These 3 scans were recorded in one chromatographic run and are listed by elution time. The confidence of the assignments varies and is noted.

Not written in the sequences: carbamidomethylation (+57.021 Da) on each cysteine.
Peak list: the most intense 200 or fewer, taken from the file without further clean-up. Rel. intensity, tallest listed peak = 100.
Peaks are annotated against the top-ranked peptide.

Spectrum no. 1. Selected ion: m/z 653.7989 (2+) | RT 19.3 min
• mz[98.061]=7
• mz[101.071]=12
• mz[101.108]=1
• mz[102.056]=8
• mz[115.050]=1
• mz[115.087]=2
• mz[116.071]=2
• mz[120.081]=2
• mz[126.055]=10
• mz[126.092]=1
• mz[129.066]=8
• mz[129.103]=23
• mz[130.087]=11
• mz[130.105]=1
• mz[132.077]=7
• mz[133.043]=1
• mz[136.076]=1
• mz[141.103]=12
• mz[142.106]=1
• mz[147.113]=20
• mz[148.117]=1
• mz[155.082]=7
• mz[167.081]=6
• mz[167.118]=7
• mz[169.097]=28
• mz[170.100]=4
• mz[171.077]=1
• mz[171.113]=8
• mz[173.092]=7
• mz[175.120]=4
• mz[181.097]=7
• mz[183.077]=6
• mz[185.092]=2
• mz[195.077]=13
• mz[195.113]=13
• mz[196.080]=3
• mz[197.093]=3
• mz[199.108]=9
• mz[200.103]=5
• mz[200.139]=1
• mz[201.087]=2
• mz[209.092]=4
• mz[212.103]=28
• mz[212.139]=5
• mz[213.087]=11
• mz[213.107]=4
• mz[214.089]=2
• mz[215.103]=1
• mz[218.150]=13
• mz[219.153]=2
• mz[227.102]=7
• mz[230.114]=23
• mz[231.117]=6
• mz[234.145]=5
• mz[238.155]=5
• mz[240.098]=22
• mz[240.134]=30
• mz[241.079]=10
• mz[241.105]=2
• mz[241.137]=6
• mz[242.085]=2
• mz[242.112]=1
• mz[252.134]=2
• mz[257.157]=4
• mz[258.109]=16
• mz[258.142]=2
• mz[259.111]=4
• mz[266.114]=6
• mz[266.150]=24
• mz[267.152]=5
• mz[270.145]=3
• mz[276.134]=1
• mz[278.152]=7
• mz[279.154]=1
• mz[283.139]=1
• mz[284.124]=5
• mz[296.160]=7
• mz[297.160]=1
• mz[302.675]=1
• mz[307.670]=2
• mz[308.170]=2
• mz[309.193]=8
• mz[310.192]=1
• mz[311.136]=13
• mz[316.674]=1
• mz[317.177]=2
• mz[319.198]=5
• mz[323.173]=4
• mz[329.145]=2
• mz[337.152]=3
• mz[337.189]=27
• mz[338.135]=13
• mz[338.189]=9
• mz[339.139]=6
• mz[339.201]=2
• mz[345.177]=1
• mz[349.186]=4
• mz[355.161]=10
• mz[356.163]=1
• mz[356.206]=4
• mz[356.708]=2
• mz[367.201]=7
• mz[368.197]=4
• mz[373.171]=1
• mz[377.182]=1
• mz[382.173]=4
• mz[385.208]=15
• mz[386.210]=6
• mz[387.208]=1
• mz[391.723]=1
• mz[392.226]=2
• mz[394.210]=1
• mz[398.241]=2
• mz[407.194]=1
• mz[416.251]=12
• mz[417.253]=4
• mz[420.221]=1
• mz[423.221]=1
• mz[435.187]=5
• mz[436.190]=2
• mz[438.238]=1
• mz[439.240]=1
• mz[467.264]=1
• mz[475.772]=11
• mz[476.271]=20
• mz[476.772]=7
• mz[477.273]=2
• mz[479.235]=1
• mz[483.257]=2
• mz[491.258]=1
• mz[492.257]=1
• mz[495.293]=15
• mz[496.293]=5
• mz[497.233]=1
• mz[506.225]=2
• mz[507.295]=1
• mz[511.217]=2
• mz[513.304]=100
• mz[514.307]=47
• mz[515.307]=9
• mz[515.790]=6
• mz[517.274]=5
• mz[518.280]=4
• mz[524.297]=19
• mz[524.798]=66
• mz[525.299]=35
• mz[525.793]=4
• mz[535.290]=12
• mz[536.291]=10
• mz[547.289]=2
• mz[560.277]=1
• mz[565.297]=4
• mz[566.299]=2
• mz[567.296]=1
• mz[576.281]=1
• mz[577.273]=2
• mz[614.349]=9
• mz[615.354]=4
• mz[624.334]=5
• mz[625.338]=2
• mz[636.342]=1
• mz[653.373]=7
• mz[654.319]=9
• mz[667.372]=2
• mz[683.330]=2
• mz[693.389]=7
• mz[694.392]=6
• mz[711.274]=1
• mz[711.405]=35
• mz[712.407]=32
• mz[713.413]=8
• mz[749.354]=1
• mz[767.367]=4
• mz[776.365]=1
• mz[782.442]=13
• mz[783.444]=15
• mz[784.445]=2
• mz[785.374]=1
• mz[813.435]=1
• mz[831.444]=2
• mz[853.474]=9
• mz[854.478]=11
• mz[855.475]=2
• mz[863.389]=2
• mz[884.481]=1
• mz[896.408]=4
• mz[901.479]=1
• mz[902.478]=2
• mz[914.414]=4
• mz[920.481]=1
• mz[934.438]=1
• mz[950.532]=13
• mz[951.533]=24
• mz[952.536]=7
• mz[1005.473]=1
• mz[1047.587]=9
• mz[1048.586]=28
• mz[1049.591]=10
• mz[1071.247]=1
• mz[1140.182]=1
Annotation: 147.113 is y(1), 423.221 is y(3), 560.277 is y(4), 776.365 is y(6), 863.389 is y(7), 934.438 is y(8), 1005.473 is y(9), 215.103 is b(2), 373.171 is b(4), 129.103 is y(1)-H2O, 130.087 is y(1)-NH3, 258.142 is y(2)-H2O, 197.093 is b(2)-H2O, 284.124 is b(3)-H2O, 355.161 is b(4)-H2O, 345.177 is a(4), 101.108 is imm. K, 102.056 is imm. E, 120.081 is imm. F, 130.105 is y(1)-H2O M+1, 148.117 is y(1) M+1, 356.163 is b(4)-H2O M+1
Best candidate: (ac)-ATSAASSEHFEK, probability 60%
Probably mixed in: QEPPAAPTPPTAK/2 at m/z 652.85, with 218.150 is y(2), 258.109 is b(2), 319.198 is y(3), 416.251 is y(4), 513.304 is y(5), 614.349 is y(6), 711.405 is y(7), 782.442 is y(8), 853.474 is y(9), 950.532 is y(10), 1047.587 is y(11)

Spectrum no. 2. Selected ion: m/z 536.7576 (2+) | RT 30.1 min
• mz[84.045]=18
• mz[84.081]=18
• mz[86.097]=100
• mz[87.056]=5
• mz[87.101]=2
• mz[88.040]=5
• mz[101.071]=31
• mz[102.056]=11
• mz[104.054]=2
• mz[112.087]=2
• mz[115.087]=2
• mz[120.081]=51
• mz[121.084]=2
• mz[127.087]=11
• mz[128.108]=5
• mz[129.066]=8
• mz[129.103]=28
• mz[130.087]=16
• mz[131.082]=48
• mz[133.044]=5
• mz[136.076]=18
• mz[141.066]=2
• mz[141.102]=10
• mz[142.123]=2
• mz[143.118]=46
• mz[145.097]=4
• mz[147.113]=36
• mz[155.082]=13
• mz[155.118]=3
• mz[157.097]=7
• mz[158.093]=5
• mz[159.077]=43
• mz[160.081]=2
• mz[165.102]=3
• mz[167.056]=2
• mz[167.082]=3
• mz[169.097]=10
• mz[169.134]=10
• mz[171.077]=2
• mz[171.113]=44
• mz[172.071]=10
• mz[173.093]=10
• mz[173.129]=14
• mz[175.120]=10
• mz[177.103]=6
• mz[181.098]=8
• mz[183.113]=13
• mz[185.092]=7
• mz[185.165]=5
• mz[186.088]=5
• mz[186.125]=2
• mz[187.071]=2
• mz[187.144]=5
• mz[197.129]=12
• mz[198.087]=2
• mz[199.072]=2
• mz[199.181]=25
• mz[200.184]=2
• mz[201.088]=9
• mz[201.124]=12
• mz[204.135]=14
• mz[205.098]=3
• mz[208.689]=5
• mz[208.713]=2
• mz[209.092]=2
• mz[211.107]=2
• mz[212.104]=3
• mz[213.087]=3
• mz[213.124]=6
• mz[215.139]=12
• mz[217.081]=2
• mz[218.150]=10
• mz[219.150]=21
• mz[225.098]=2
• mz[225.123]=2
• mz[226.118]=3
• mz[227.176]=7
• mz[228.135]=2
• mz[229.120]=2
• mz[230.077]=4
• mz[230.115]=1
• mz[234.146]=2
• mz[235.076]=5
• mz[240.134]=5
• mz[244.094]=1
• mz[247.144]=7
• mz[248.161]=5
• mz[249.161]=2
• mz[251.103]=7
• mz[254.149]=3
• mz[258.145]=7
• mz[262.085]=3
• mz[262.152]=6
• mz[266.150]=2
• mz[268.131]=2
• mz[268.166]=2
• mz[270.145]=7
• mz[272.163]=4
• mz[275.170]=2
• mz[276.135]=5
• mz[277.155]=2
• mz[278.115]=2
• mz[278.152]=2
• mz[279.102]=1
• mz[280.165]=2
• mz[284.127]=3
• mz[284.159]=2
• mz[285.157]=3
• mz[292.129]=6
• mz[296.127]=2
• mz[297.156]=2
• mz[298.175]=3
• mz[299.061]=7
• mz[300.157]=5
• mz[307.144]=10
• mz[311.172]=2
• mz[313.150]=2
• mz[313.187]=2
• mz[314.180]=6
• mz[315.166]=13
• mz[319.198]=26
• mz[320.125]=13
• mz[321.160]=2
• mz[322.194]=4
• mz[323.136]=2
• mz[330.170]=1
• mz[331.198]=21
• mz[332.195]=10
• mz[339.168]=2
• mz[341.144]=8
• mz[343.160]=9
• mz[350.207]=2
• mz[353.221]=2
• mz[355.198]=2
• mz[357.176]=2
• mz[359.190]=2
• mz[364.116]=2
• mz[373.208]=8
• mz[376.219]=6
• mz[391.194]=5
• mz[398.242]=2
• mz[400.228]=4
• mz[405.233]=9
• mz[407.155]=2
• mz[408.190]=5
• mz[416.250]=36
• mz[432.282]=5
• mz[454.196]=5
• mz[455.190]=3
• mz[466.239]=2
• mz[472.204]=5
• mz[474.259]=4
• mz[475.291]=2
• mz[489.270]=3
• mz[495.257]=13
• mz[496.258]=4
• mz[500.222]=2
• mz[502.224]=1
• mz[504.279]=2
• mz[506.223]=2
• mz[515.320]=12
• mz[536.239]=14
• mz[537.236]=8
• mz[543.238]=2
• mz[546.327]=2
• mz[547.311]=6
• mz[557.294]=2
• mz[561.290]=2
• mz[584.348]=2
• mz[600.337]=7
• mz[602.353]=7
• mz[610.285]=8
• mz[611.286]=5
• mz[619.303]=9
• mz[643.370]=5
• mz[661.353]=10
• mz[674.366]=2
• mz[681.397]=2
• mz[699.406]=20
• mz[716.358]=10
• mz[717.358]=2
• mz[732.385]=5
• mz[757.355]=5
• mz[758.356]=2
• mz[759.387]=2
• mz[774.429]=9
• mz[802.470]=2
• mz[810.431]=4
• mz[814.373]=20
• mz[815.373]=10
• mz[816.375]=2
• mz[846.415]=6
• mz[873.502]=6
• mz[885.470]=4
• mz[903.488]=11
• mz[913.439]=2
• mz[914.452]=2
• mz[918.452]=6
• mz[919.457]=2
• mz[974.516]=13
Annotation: 147.113 is y(1), 204.135 is y(2), 332.195 is y(3), 495.257 is y(4), 610.285 is y(5), 757.355 is y(6), 814.373 is y(7), 913.439 is y(8), 159.077 is b(2), 258.145 is b(3), 315.166 is b(4), 129.103 is y(1)-H2O, 130.087 is y(1)-NH3, 186.125 is y(2)-H2O, 141.066 is b(2)-H2O, 240.134 is b(3)-H2O, 297.156 is b(4)-H2O, 131.082 is a(2), 228.135 is AVG internal, 320.125 is GFD internal, 407.155 is DYQ internal, 84.045 is imm. Q-NH3, 84.081 is imm. K-NH3, 88.040 is imm. D, 101.071 is imm. Q, 120.081 is imm. F, 136.076 is imm. Y, 121.084 is imm. F M+1, 160.081 is b(2) M+1, 496.258 is y(4) M+1, 611.286 is y(5) M+1, 758.356 is y(6) M+1, 815.373 is y(7) M+1, 816.375 is y(7) M+2
Best candidate: SAVGFDYQGK as its M+1 isotope, probability 90%
Bonds covered: 8 of 9
Probably mixed in: VAELNDITAK/2 at m/z 537.30, with 171.113 is b(2), 218.150 is y(2), 300.157 is b(3), 319.198 is y(3), 432.282 is y(4), 547.311 is y(5), 661.353 is y(6), 974.516 is y(9)

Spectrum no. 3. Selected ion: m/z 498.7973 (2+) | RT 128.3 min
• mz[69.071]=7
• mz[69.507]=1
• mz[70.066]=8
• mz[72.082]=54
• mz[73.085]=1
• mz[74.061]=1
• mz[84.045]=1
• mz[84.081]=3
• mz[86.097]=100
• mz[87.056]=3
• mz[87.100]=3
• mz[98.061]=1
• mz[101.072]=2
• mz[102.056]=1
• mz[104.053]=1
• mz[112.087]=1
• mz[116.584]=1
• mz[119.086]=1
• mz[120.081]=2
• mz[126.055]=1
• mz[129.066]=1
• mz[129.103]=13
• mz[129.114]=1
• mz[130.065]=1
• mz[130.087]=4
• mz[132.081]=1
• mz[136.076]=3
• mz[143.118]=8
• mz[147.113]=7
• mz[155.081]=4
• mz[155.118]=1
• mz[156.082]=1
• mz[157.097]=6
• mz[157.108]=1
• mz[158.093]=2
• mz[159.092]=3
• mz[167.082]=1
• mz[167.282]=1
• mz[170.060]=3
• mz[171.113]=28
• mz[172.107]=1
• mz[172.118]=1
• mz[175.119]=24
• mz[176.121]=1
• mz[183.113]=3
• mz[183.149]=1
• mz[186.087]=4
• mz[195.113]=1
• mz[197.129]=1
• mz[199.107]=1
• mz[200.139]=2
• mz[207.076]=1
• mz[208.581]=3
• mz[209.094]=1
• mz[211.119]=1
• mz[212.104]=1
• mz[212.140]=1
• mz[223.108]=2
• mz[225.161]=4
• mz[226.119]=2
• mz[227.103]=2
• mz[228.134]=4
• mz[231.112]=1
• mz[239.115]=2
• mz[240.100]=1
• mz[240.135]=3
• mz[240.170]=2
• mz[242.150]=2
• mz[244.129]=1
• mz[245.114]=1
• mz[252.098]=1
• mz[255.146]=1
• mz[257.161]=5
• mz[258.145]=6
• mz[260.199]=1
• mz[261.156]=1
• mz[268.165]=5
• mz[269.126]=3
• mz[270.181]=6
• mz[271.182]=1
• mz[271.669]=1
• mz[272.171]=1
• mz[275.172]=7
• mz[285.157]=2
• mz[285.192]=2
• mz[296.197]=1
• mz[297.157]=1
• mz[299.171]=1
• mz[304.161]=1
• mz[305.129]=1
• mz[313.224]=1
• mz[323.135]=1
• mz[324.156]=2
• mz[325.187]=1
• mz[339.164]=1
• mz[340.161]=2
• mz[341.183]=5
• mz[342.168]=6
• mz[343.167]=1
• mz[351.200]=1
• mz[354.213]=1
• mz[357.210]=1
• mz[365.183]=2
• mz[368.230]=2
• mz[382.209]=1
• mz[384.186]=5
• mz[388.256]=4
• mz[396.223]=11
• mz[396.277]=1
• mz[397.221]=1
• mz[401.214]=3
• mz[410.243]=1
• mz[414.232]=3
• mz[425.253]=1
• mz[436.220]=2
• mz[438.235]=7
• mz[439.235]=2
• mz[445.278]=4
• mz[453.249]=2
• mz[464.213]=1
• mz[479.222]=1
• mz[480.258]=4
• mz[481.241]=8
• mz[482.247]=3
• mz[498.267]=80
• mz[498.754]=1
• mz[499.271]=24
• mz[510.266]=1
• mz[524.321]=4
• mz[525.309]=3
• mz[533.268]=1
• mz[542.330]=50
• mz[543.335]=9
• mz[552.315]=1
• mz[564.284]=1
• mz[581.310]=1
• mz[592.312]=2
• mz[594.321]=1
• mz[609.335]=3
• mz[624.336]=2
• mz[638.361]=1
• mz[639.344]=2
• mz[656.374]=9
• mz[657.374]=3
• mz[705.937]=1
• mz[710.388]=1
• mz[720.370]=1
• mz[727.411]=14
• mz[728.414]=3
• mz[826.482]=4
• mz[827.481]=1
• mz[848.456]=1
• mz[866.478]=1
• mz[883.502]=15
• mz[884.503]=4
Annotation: 147.113 is y(1), 275.172 is y(2), 388.256 is y(3), 445.278 is y(4), 542.330 is y(5), 271.669 is y(5)++, 656.374 is y(6), 727.411 is y(7), 826.482 is y(8), 883.502 is y(9), 171.113 is b(2), 270.181 is b(3), 552.315 is b(6), 609.335 is b(7), 129.103 is y(1)-H2O, 130.087 is y(1)-NH3, 257.161 is y(2)-H2O, 258.145 is y(2)-NH3, 525.309 is y(5)-NH3, 639.344 is y(6)-NH3, 710.388 is y(7)-NH3, 866.478 is y(9)-NH3, 438.235 is b(5)-NH3, 592.312 is b(7)-NH3, 143.118 is a(2), 524.321 is a(6), 155.081 is PG internal, 157.097 is GV internal, 158.093 is AN-CO internal, 186.087 is AN internal, 212.104 is NP internal, 228.134 is GVA internal, 242.150 is LQ internal, 268.165 is PGL internal, 269.126 is NPG internal, 285.157 is VAN internal, 299.171 is GLQ internal, 340.161 is ANPG internal, 382.209 is VANP internal, 396.223 is PGLQ internal, 70.066 is imm. P, 72.082 is imm. V, 84.045 is imm. Q-NH3, 84.081 is imm. K-NH3, 86.097 is imm. L/I, 87.056 is imm. N, 101.072 is imm. Q, 73.085 is imm. V M+1, 87.100 is imm. L/I M+1, 172.118 is b(2) M+1, 271.182 is b(3) M+1, 439.235 is b(5)-NH3 M+1, 543.335 is y(5) M+1, 657.374 is y(6) M+1, 728.414 is y(7) M+1, 827.481 is y(8) M+1, 884.503 is y(9) M+1
Best candidate: IGVANPGLQK, probability 99%
Mass error: +3.7 ppm
Bonds covered: 9 of 9
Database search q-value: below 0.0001
Protein's organism: Felis catus

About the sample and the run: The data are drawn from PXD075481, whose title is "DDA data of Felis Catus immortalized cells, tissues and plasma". Species of origin: Felis catus. The proteins were cleaved with trypsin. Spectra were recorded on Q Exactive HF using HCD fragmentation.